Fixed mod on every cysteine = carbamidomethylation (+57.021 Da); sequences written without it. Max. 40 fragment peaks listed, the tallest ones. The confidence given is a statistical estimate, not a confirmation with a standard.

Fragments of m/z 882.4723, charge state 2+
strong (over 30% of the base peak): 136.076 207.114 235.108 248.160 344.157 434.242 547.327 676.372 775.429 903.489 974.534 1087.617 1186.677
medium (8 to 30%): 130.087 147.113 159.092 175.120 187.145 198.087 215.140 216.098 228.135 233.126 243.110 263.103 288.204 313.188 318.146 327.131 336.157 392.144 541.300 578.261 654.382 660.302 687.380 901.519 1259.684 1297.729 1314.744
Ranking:
#1 SFTNQVLAQVELWTK - confident
PTMs: none
Precursor error: +2.6 ppm
Matched intensity: 76%
Bond coverage: 13 of 14
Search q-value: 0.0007
Neutral mass: 1762.930 Da
Assignments:
1087.617: y9
235.108: b2
207.114: a2
434.242: y3
974.534: y8
1186.677: y10
547.327: y4
676.372: y5
248.160: y2
344.157: int. TNQ
903.489: y7
775.429: y6
159.092: Imm-W
147.113: y1
243.110: int. NQ
228.135: int. QV
660.302: b6-NH3
336.157: b3
313.188: int. LAQ
1297.729: y11-NH3
216.098: int. TN
130.087: y1-NH3
578.261: b5
1314.744: y11
198.087: int. TN-H2O
318.146: b3-H2O

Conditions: The enzyme used for digestion was trypsin. The spectra were recorded with HCD fragmentation.